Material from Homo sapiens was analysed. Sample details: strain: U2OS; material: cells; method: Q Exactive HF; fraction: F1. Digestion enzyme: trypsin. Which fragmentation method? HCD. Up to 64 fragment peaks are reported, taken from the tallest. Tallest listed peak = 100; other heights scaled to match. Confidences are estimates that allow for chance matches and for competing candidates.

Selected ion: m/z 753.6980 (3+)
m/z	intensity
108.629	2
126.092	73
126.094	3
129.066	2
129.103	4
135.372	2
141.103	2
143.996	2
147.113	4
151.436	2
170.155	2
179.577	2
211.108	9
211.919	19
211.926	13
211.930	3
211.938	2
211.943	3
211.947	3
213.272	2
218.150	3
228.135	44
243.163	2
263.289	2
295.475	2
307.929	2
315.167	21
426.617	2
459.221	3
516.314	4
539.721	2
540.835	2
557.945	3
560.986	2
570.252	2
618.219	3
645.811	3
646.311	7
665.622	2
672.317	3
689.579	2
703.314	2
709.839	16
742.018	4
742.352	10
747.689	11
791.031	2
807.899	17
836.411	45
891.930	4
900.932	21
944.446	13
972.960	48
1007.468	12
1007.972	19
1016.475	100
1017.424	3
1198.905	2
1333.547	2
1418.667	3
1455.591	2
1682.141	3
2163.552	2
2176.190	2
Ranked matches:
1. [Acetyl]-GKSGSEGPVGAGEGDRMEGIGAAK (98%)
Chemical formula: C91H151N29O36S
Error: +5.5 ppm
Backbone bonds with an ion: 11 of 23
From protein: Zinc finger and BTB domain-containing protein 4 (ZBTB4, Q9P1Z0)
Species: Homo sapiens
Residues the ladder does not order: G1-K2, P8-V9, G10-A11, G12-E18, G19-A22
Fragment matches: 147.11 -> y1, 218.15 -> y2, 516.31 -> y6, 645.81 -> y13++, 1418.67 -> y15, 709.84 -> y15++, 807.90 -> y17++, 836.41 -> y18++, 900.93 -> y19++, 944.45 -> y20++, 972.96 -> y21++, 1016.48 -> y22++, 228.14 -> b2, 315.17 -> b3, 459.22 -> b5, 129.10 -> y1-H2O, 672.32 -> y14-H2O++, 891.93 -> y19-H2O++, 1007.47 -> y22-H2O++, 211.11 -> b2-NH3, 570.25 -> b6-H2O, 747.69 -> parent-H2O+++, 129.07 -> internal GA, 1007.97 -> y22-H2O++ iso1